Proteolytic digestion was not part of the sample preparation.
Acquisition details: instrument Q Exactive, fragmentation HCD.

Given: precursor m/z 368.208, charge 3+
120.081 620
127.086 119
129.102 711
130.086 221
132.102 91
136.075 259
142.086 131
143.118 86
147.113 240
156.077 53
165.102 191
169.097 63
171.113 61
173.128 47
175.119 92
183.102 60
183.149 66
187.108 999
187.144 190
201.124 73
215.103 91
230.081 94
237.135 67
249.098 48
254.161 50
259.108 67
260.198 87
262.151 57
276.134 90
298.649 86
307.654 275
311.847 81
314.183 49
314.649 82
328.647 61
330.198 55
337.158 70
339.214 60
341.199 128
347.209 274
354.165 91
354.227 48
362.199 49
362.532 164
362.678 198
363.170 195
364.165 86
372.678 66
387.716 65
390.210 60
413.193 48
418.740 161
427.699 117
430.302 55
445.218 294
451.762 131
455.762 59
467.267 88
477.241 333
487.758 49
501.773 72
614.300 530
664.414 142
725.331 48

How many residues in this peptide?
A total of 9 residues.

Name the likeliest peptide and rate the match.
KYM[+15.9949]PHAVLK (99%)

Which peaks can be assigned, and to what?
m/z 147.11: y1
m/z 260.20: y2
m/z 430.30: y4
m/z 664.41: y6
m/z 487.76: y8^2
m/z 337.16: b5^2
m/z 372.68: b6^2
m/z 129.10: y1-18
m/z 130.09: y1-17
m/z 455.76: y8-64^2
m/z 328.65: b5-17^2
m/z 364.17: b6-17^2
m/z 362.20: precursor-18^3
m/z 362.53: precursor-17^3
m/z 136.08: immonium Y

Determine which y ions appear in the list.
y1, y2, y4, y6 and y8.

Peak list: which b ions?
b5 and b6.

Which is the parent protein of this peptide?
Pre-mRNA-processing-splicing factor 8 (PRPF8, Q6P2Q9), residues 93 to 101.

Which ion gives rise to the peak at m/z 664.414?
The ion y6 accounts for m/z 664.414: the last 6 residues (PHAVLK), charge 1+.